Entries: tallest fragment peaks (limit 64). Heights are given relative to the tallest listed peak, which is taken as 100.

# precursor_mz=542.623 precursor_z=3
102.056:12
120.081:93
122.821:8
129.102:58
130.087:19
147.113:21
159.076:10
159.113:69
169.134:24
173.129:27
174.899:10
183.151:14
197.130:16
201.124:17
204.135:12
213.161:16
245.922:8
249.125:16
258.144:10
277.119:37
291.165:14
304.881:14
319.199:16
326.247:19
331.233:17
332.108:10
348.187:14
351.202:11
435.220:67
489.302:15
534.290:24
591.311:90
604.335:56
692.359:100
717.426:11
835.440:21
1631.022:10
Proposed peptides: {"FPLGTFTAVTGVSGSGK": "99%"}
Modified residues: none
Formula: C74H116N18O23
Calculated monoisotopic mass: 1624.8461 Da
Bonds covered: 9 of 16
Source protein: UvrABC system protein A (uvrA, O34863)
Species: Bacillus subtilis
Neutral mass: 1624.847 Da
Order not fixed by the main ion series: F1-A8
Ion assignments: y1 147.113, y2 204.135, y3 291.165, y4 348.187, y5 435.220, y6 534.290, y7 591.311, y8 692.359, b8 835.440, y1-H2O 129.102, y1-NH3 130.087, internal GT 159.076, internal VT-CO 173.129, internal VT 201.124, internal TF 249.125, internal VTG 258.144, imm F 120.081

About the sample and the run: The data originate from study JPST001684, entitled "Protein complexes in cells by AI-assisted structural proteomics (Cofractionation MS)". Taxon: Bacillus subtilis subsp. subtilis str. 168. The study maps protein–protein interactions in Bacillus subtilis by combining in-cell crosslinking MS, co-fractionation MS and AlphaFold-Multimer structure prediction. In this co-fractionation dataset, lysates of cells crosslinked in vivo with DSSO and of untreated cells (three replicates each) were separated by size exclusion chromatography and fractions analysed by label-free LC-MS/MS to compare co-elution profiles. Experimental condition: strain: 168. The peptides come from proteins digested with trypsin. MS used: Q Exactive.